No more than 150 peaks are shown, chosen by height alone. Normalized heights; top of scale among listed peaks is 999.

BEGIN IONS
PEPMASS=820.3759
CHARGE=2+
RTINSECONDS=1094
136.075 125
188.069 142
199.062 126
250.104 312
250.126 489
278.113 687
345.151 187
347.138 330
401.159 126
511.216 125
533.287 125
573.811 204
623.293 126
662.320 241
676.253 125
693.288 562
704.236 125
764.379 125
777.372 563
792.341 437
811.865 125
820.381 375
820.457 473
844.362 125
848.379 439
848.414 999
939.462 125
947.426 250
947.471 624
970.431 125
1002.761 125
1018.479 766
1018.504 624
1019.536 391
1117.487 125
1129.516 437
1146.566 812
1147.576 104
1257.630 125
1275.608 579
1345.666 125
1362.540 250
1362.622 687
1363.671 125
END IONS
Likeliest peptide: NYSEQAVADEEGTVK
Estimated probability: 99%
Precursor error: -0.0 ppm
Bonds covered: 9 of 14
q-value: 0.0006
Source protein: Proteasome subunit alpha type (T265_09064, A0A074Z6W2)
Position in protein: 177-191
Species: Opisthorchis viverrini
Stretches of unproven order: N1-Y2, E11-K15
Fragment ions:
ion	m/z
y8+	848.414
y11+	1146.566
b2+	278.113
y13+	1362.622
y9+	947.471
y10+	1018.504
y12+	1275.608
y7+	777.372
b6+	693.288
a2+	250.126
b7+	792.341
y11-NH3+	1129.516
prec++	820.381
b3-H2O+	347.138
y6+	662.320
immonium Y	136.075
y5+	533.287
b6-NH3+	676.253
prec-NH3++	811.865
y12-H2O+	1257.630
y11+ isotope	1147.576

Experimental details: Sample organism: Opisthorchis viverrini. Sample conditions: material: 120k extracellular vesicles from adult worm excretory/secretory products; medium: RPMI 1640 with 1% glucose; extract: intravesicular cargo proteins (sonication release); fraction: gel slice 4. The digest was prepared with trypsin. Run on TripleTOF 6600.